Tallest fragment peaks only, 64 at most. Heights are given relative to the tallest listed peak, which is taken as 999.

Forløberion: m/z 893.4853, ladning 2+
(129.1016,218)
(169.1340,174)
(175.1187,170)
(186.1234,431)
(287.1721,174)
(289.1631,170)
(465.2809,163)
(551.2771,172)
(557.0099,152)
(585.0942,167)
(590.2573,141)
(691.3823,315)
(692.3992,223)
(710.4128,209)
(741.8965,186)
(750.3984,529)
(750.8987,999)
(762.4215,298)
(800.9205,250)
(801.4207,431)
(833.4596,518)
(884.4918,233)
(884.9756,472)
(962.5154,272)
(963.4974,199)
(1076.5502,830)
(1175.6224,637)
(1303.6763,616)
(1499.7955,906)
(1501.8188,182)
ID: GKTPVQVNEAAGFVVNR
How sure: 99%
Elemental formula: C78H128N24O24 | Protein match: 3-hydroxybutyryl-CoA dehydrogenase (CPZ25_015205, A0A4P9CAI7) | Protein positions: 170-186 | Order taken from the database: G1-K2, P4-V5, G12-V15
Identified fragments: y1 = 175.1187, b2 = 186.1234, b3 = 287.1721, y2 = 289.1631, b5-H2O = 465.2809, y6 = 691.3823, b7-H2O = 692.3992, b7 = 710.4128, y14-NH3²⁺ = 741.8965, y14²⁺ = 750.3984, y7 = 762.4215, y15²⁺ = 800.9205, y15²⁺ iso1 = 801.4207, y8 = 833.4596, p-H2O²⁺ = 884.4918, p-NH3²⁺ = 884.9756, y9 = 962.5154, y10 = 1076.5502, y11 = 1175.6224, y12 = 1303.6763, y14 = 1499.7955

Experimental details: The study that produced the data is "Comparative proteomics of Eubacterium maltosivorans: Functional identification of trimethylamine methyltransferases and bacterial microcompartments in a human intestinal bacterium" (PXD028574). Species of origin: Eubacterium maltosivorans. Conditions of this sample: material: cells; medium: basal medium with 2.5 g/L peptone and 2.5 g/L yeast extract; treatment: carnitine; dose: 20 mM; time: late exponential phase. The protease used was trypsin. Acquisition: HCD on Orbitrap Exploris 480.